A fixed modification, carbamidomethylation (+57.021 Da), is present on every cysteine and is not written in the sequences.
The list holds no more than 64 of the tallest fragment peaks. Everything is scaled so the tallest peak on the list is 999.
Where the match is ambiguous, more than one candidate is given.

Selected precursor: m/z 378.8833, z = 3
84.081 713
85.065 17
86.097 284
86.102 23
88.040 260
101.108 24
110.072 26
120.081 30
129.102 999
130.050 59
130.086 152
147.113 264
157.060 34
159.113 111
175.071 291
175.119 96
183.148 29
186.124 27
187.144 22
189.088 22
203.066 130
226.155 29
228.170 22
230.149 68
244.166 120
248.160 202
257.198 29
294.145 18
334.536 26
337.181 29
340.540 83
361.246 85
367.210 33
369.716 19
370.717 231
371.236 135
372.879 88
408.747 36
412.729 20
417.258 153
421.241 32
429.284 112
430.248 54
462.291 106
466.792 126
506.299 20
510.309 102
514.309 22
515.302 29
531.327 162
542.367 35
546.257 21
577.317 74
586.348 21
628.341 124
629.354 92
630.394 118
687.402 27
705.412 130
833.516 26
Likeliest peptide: DSVKKDTITK, very high, 99%
Modifications: none
Elemental formula: C48H87N13O18
Precursor neutral mass: 1133.628 Da
Order not shown by the fragments: none
Peak assignments:
84.081 713 imm(K-NH3)
85.065 17 ?
86.097 284 imm(L/I)
86.102 23 ?
88.040 260 a1
101.108 24 imm(K)
110.072 26 ?
120.081 30 ?
129.102 999 y1-H2O
130.050 59 ?
130.086 152 y1-NH3
147.113 264 y1
157.060 34 ?
159.113 111 ?
175.071 291 a2
175.119 96 ?
183.148 29 ?
186.124 27 ?
187.144 22 ?
189.088 22 ?
203.066 130 b2
226.155 29 ?
228.170 22 int. VK
230.149 68 y2-H2O
244.166 120 ?
248.160 202 y2
257.198 29 int. KK
294.145 18 ?
334.536 26 ?
337.181 29 b6(2+)
340.540 83 y9(3+)
361.246 85 y3
367.210 33 ?
369.716 19 ?
370.717 231 ?
371.236 135 ?
372.879 88 parent-H2O(3+)
408.747 36 y7-NH3(2+)
412.729 20 ?
417.258 153 y7(2+)
421.241 32 ?
429.284 112 ?
430.248 54 ?
462.291 106 y4
466.792 126 y8(2+)
506.299 20 ?
510.309 102 y9(2+)
514.309 22 ?
515.302 29 ?
531.327 162 ?
542.367 35 ?
546.257 21 ?
577.317 74 y5
586.348 21 ?
628.341 124 ?
629.354 92 ?
630.394 118 ?
687.402 27 y6-H2O
705.412 130 y6
833.516 26 y7

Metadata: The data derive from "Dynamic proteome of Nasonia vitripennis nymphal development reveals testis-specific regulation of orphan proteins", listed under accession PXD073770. The biological material was derived from Nasonia vitripennis. The digest was prepared with trypsin. The mass spectrometer used for acquisition was Q Exactive HF.